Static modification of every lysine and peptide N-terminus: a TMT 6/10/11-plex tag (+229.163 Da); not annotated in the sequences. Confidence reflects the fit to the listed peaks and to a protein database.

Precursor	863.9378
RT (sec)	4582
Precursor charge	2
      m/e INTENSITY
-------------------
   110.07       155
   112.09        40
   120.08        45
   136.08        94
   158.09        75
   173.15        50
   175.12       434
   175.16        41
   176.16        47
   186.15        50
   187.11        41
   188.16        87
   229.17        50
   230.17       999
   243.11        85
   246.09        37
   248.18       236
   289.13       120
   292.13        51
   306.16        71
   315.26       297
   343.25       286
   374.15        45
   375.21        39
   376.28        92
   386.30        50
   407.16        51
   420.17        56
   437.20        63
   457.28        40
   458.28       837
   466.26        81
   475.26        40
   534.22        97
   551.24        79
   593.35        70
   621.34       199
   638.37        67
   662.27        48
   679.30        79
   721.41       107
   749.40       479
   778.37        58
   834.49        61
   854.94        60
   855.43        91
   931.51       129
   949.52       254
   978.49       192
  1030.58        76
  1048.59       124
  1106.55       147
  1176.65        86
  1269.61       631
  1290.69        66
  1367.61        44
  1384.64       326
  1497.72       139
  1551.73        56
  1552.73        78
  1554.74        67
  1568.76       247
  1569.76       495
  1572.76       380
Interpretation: LDYQISVQNMMR (99%)
PTMs: only the fixed ones; Molecular formula: C71[13C]4H124N19[15N]O22S2; Matched intensity: 73%; Precursor neutral mass: 1725.861 Da; Order not shown by the fragments: I5-S6
Explained peaks: whole tag = 230.17; b2 = 458.28; y10 = 1269.61; b4 = 749.40; y1 = 175.12; y11 = 1384.64; a1 = 315.26; b1 = 343.25; b6 = 949.52; b3 = 621.34; y8 = 978.49; y9 = 1106.55; b6-H2O = 931.51; b7 = 1048.59; y2-NH3 = 289.13; a4 = 721.41; y4-NH3 = 534.22; imm Y = 136.08; prec-NH3++ = 855.43; b8 = 1176.65; internal QN = 243.11; y5 = 679.30; y4 = 551.24; b7-H2O = 1030.58; y1-NH3 = 158.09; y2 = 306.16; a3 = 593.35; b9 = 1290.69; y3 = 437.20; prec-H2O++ = 854.94; y6 = 778.37; y3-NH3 = 420.17; internal DYQ = 407.16; internal YQ = 292.13; y5-NH3 = 662.27; internal QNM = 374.15; y11-NH3 = 1367.61; internal SV = 187.11; imm R-NH3 = 112.09; internal NM = 246.09

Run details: The sample was prepared from Equus caballus. Sample conditions: strain: Warmblood; material: gluteus medius muscle; mixed groups: myofibrillar myopathy and control horses in one TMT10 set; extract: RIPA buffer protein extract, tryptic peptides. The peptides come from proteins digested with trypsin. The experiment used Q Exactive HF as its mass spectrometer.